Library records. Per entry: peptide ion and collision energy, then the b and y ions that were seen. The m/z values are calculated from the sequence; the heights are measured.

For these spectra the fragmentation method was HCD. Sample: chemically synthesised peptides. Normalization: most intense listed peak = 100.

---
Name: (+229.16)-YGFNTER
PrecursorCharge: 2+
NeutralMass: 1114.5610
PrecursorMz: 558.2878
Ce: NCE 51
peaks:
- [175.119, 100, "y1"]
- [450.255, 80, "b2"]
- [393.234, 36, "b1"]
- [597.323, 32, "b3"]
- [711.366, 18, "b4"]
- [304.162, 12, "y2"]
- [723.342, 5, "y6"]
- [405.209, 4, "y3"]
- [519.252, 3, "y4"]
- [812.414, 1, "b5"]

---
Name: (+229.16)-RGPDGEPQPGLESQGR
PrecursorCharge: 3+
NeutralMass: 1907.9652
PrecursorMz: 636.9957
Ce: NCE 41
peaks:
- [843.432, 100, "y8"]
- [328.190, 95, "b4(2+)"]
- [421.222, 45, "b6(2+)"]
- [469.748, 41, "b7(2+)"]
- [746.379, 36, "y7"]
- [447.231, 32, "y4"]
- [655.372, 27, "b4"]
- [533.778, 25, "b8(2+)"]
- [841.437, 24, "b6"]
- [576.274, 18, "y5"]
- [175.119, 15, "y1"]
- [356.701, 14, "b5(2+)"]
- [1068.543, 14, "y10"]
- [422.220, 12, "y8(2+)"]
- [689.358, 11, "y6"]
- [386.271, 10, "b1"]
- [712.394, 9, "b5"]
- [610.815, 8, "b10(2+)"]
- [1066.548, 6, "b8"]
- [232.140, 5, "y2"]
- [360.199, 5, "y3"]
- [534.775, 5, "y10(2+)"]
- [1254.607, 5, "y12"]
- [971.490, 4, "y9"]
- [193.639, 3, "b1(2+)"]
- [222.150, 3, "b2(2+)"]
- [938.489, 3, "b7"]
- [270.676, 2, "b3(2+)"]
- [443.293, 2, "b2"]
- [540.346, 2, "b3"]
- [582.304, 2, "b9(2+)"]
- [667.357, 2, "b11(2+)"]
- [685.321, 2, "y13(2+)"]
- [867.934, 2, "b15(2+)"]
- [731.878, 1, "b12(2+)"]

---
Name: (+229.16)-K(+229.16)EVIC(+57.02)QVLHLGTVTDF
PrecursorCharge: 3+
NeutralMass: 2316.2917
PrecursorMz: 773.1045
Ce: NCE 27
peaks:
- [783.466, 100, "b9(2+)"]
- [714.936, 94, "b8(2+)"]
- [658.394, 39, "b7(2+)"]
- [358.739, 32, "b2(2+)"]
- [840.008, 32, "b10(2+)"]
- [166.086, 26, "y1"]
- [281.113, 23, "y2"]
- [464.815, 23, "b4(2+)"]
- [608.860, 23, "b6(2+)"]
- [968.576, 23, "b13(2+)"]
- [382.161, 19, "y3"]
- [919.042, 19, "b12(2+)"]
- [408.273, 16, "b3(2+)"]
- [544.831, 16, "b5(2+)"]
- [868.518, 16, "b11(2+)"]
- [889.441, 16, "y8"]
- [1076.614, 16, "b15(2+)"]
- [639.298, 13, "y6"]
- [1002.525, 10, "y9"]

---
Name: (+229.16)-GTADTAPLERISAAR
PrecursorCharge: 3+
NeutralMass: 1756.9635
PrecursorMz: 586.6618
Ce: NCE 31
peaks:
- [592.841, 100, "y11(2+)"]
- [574.303, 57, "b4"]
- [746.388, 25, "b6"]
- [792.433, 25, "b14(2+)"]
- [175.119, 21, "y1"]
- [337.209, 14, "y6(2+)"]
- [675.351, 11, "b5"]
- [517.309, 7, "y5"]
- [621.338, 7, "b10(2+)"]
- [756.915, 7, "b13(2+)"]
- [404.225, 4, "y4"]
- [506.799, 4, "y9(2+)"]
- [1085.568, 4, "b9"]

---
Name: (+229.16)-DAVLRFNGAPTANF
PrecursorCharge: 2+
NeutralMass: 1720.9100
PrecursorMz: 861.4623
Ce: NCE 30
peaks:
- [778.923, 100, "b13(2+)"]
- [721.901, 54, "b12(2+)"]
- [549.267, 52, "y5"]
- [345.197, 39, "b1"]
- [686.383, 37, "b11(2+)"]
- [587.333, 35, "b9(2+)"]
- [1173.658, 35, "b9"]
- [416.234, 16, "b2"]
- [1377.727, 15, "y13"]
- [515.303, 14, "b3"]
- [635.859, 14, "b10(2+)"]
- [280.129, 12, "y2"]
- [628.387, 11, "b4"]
- [166.086, 9, "y1"]
- [523.303, 7, "b7(2+)"]
- [784.488, 7, "b5"]
- [1045.599, 7, "b7"]
- [1207.622, 7, "y11"]
- [1442.795, 7, "b12"]
- [351.166, 6, "y3"]
- [1094.538, 6, "y10"]
- [1306.690, 6, "y12"]

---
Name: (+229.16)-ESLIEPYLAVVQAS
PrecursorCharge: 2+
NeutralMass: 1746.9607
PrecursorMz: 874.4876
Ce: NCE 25
peaks:
- [801.456, 100, "b5"]
- [1245.693, 51, "b9"]
- [1344.761, 51, "b10"]
- [1061.572, 41, "b7"]
- [305.146, 32, "y3"]
- [1174.656, 30, "b8"]
- [1443.830, 30, "b11"]
- [672.413, 27, "b4"]
- [404.214, 22, "y4"]
- [106.050, 5, "y1"]
- [446.245, 5, "b2"]
- [503.282, 5, "y5"]
- [559.329, 5, "b3"]
- [574.320, 5, "y6"]
- [359.213, 3, "b1"]

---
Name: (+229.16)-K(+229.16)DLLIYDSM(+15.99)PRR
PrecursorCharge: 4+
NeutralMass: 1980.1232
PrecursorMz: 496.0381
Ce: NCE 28
peaks:
- [660.402, 100, "b7(2+)"]
- [331.674, 90, "y5(2+)"]
- [351.731, 38, "b2(2+)"]
- [521.357, 27, "b5(2+)"]
- [464.815, 23, "b4(2+)"]
- [175.119, 9, "y1"]
- [408.273, 9, "b3(2+)"]
- [640.345, 9, "y10(2+)"]
- [603.011, 7, "b11(3+)"]
- [294.218, 5, "b1(2+)"]
- [428.273, 5, "y3"]
- [602.889, 5, "b6(2+)"]
- [214.640, 4, "y3(2+)"]
- [703.918, 4, "b8(2+)"]
- [583.803, 3, "y9(2+)"]
- [527.261, 2, "y8(2+)"]
- [697.858, 2, "y11(2+)"]
- [470.719, 1, "y7(2+)"]

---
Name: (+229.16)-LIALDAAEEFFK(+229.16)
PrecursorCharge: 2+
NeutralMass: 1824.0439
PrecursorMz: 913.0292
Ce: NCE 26
peaks:
- [755.486, 100, "b5"]
- [1070.572, 77, "y7"]
- [343.254, 66, "b1"]
- [456.338, 64, "b2"]
- [376.276, 49, "y1"]
- [1369.720, 44, "y10"]
- [527.375, 43, "b3"]
- [640.460, 42, "b4"]
- [1185.599, 38, "y8"]
- [1482.804, 35, "y11"]
- [670.413, 30, "y3"]
- [523.344, 27, "y2"]
- [799.455, 26, "y4"]
- [897.561, 25, "b7"]
- [928.498, 25, "y5"]
- [999.535, 25, "y6"]
- [826.524, 24, "b6"]
- [1155.646, 24, "b9"]
- [1298.683, 24, "y9"]
- [1026.603, 23, "b8"]
- [1302.714, 15, "b10"]
- [1449.783, 13, "b11"]

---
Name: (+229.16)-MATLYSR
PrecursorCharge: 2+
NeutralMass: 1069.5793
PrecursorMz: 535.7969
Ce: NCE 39
peaks:
- [175.119, 100, "y1"]
- [533.295, 87, "b3"]
- [646.380, 79, "b4"]
- [361.211, 37, "b1"]
- [432.248, 29, "b2"]
- [710.383, 28, "y6"]
- [809.443, 24, "b5"]
- [896.475, 16, "b6"]
- [262.151, 14, "y2"]
- [425.214, 10, "y3"]
- [639.346, 10, "y5"]
- [538.298, 9, "y4"]